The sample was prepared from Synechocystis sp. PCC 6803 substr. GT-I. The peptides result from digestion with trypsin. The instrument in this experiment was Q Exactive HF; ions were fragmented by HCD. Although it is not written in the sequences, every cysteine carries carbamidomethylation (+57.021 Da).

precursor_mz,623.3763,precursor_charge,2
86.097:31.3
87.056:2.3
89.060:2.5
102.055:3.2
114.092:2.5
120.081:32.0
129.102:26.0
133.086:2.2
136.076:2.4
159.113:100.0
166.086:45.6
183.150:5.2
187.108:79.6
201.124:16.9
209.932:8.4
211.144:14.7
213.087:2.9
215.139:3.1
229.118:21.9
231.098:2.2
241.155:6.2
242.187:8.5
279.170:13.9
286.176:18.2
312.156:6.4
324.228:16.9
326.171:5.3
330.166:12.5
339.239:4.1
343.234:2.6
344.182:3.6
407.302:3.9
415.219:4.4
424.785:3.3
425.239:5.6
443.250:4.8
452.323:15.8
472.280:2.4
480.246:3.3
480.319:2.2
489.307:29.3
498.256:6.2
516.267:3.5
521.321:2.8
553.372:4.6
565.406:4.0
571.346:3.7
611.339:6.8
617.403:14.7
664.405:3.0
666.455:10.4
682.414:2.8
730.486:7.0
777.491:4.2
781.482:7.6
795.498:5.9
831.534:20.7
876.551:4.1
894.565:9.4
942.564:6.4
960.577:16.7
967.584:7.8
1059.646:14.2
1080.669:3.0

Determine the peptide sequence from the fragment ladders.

A neutral mass of 1244.738 Da follows from the precursor at m/z 623.3763 with charge 2+.

From the C-terminus, the y series, with water plus one proton (19.018) as its origin:
y1 166.086: +147.068 = F
y2 279.170: +113.084 = L/I
y4 489.307: +210.137 = perhaps L/I + P (order unknown)
y5 617.403: +128.096 = K
y6 730.486: +113.083 = L/I
y7 831.534: +101.048 = T
y8 960.577: +129.043 = E
y9 1059.646: +99.069 = V
The gap from the last y ion to the whole peptide (MH+) is 186.10, which corresponds to perhaps S + V (order unknown)

b ions in order from the N-terminus, measured from a proton (1.007):
b2 187.108: +186.101 = perhaps S + V (order unknown)
b3 286.176: +99.068 = V
b4 415.219: +129.043 = E
b5 516.267: +101.048 = T
b ion 967.584: +451.317 = an unassigned stretch
b ion 1080.669: +113.085 = L/I
MH+ minus water minus the last b ion: 147.07 = F

The steps fix [186.101 Da]VETLK[210.137 Da]LF, where a mass stands for residues that they leave open. Mass does not tell L from I, so L stands for either.

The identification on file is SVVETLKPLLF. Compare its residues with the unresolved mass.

SV weighs 186.100, for the gap of 186.101.
PL weighs 210.137, for the gap of 210.137.
Calculated mass 1244.738 Da; observed 1244.738 Da.

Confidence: 99%
Ions assigned:
86.097 → imm(L/I)
102.055 → imm(E)
120.081 → imm(F)
159.113 → a2
166.086 → y1
183.150 → int. PL-CO
187.108 → b2
201.124 → int. VE-CO
211.144 → int. PL
213.087 → int. ET-H2O
215.139 → int. TL
229.118 → int. VE
231.098 → int. ET
242.187 → int. LK
279.170 → y2
286.176 → b3
312.156 → int. VET-H2O
324.228 → int. PLL
326.171 → int. ETL-H2O
330.166 → int. VET
339.239 → int. LKP
343.234 → int. TLK
344.182 → int. ETL
415.219 → b4
443.250 → int. VETL
452.323 → int. LKPL
472.280 → y8-NH3++
489.307 → y4
498.256 → b5-H2O
516.267 → b5
521.321 → y9-H2O++
571.346 → y10-NH3++
611.339 → b6-H2O
617.403 → y5
730.486 → y6
831.534 → y7
942.564 → y8-H2O
960.577 → y8
967.584 → b9
1059.646 → y9
1080.669 → b10